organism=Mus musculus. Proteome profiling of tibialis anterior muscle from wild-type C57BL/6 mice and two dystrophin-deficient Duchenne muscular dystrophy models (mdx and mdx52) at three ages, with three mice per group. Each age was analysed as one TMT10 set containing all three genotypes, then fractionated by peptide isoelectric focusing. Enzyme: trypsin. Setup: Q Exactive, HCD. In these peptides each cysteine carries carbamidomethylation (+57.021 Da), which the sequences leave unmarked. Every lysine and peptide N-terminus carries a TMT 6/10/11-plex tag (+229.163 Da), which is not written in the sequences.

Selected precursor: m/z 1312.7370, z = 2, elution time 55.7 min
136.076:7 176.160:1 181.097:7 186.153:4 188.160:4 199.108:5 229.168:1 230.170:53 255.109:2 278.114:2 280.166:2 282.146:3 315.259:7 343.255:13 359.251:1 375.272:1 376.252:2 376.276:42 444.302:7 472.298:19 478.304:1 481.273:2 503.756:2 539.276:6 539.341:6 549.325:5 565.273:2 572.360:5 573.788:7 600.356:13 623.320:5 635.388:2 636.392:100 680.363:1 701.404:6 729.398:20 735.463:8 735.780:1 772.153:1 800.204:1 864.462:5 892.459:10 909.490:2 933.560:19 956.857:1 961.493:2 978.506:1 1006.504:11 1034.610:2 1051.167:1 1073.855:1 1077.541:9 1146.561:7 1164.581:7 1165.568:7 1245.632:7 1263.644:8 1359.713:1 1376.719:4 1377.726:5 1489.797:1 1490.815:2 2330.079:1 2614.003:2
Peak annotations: {"y1": 376.28, "y2": 539.34, "y3": 636.39, "y4": 735.46, "y6": 933.56, "y7": 1034.61, "b1": 343.26, "b2": 472.30, "b3": 600.36, "b4": 729.40, "b5": 892.46, "b6": 1006.50, "b7": 1077.54, "b8": 1164.58, "b9": 1263.64, "b10": 1376.72, "b11": 1489.80, "y1-NH3": 359.25, "b8-H2O": 1146.56, "b9-H2O": 1245.63, "b10-NH3": 1359.71, "a1": 315.26, "a2": 444.30, "a3": 572.36, "a4": 701.40, "a5": 864.46, "a6": 978.51, "int TP-H2O": 181.10, "int TP": 199.11, "int YN": 278.11, "immonium Y": 136.08, "whole tag": 230.17, "b10 M+1": 1377.73}
Ranking: {"LEQEYNASVILTTPTVPYK": "99%"}
PTMs: only the fixed ones; Matched intensity: 85%; Cleavages seen: 17 of 18; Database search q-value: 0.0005; Protein match: Translation factor Guf1, mitochondrial (Guf1, Q8C3X4); Position in protein: 399-417